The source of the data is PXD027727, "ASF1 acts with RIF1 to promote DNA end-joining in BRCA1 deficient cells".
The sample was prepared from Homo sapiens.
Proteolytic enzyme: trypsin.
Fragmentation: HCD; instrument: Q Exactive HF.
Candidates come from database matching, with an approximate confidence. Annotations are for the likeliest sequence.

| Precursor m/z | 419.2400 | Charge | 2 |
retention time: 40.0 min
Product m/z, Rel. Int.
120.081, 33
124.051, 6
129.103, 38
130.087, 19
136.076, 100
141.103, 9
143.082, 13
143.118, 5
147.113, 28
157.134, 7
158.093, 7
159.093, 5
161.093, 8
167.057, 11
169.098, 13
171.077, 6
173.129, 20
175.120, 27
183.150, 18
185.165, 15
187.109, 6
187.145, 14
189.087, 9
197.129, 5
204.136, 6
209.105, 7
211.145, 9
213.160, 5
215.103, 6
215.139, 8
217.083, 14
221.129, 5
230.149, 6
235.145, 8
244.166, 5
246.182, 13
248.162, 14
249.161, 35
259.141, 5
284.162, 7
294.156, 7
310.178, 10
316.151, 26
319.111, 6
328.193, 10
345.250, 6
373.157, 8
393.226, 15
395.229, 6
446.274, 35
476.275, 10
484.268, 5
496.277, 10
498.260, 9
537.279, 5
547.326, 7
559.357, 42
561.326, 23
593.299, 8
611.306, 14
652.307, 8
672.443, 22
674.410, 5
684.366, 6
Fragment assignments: 147.113 = y1, 246.182 = y2, 345.250 = y3, 561.326 = y5, 674.410 = y6, 129.103 = y1-H2O, 130.087 = y1-NH3, 249.161 = a2, 316.151 = TDV internal, 136.076 = immonium Y
Match: YITDVVK, 0.98
Modified residues: none
Formula: C39H64N8O12
Theoretical neutral mass: 836.4644 Da
Intensity explained: 33%
Protein match: Small subunit processome component 20 homolog (UTP20, O75691)
Location: 1426-1432
Stretches of unproven order: T3-D4